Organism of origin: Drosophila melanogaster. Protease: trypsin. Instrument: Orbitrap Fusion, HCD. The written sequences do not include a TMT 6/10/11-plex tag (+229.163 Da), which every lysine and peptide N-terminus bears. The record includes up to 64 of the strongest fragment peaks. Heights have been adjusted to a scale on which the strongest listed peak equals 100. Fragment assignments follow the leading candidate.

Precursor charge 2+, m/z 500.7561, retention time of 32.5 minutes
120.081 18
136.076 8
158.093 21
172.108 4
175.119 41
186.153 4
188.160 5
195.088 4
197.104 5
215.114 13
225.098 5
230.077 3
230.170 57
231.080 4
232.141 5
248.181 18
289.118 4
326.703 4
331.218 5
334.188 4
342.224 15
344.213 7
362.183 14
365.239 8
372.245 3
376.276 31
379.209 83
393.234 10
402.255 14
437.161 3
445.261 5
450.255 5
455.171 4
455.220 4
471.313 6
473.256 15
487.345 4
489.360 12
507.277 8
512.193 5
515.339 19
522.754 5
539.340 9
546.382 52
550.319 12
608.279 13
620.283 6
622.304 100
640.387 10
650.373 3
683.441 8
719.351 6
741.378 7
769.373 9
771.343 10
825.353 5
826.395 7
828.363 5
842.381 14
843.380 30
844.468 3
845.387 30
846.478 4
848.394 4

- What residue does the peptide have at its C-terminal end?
  Arginine [R].

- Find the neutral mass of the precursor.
  999.498 Da [(m/z − 1.00728) × 2].

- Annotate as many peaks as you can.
  y_1 +R at 175.119 | y_2 +G at 232.141 | y_3 +F at 379.209 | y_6 +GGD at 608.279 | b_1 +Y at 393.234 | b_2 +G at 450.255 | b_3 +G at 507.277 | b_4 +D at 622.304 | b_5 +F at 769.373 | b_6 +G at 826.395 | y_1-NH3 at 158.093 | y_2-NH3 at 215.114 | y_3-NH3 at 362.183 | a_1 at 365.239 | a_5 at 741.378 | GGD internal at 230.077 | imm. F at 120.081 | imm. Y at 136.076 | cleaved tag at 230.170

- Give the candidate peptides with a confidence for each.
  YGGDFGR [confident]

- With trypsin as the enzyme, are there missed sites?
  No missed sites.

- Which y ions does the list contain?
  y1, y2, y3 and y6.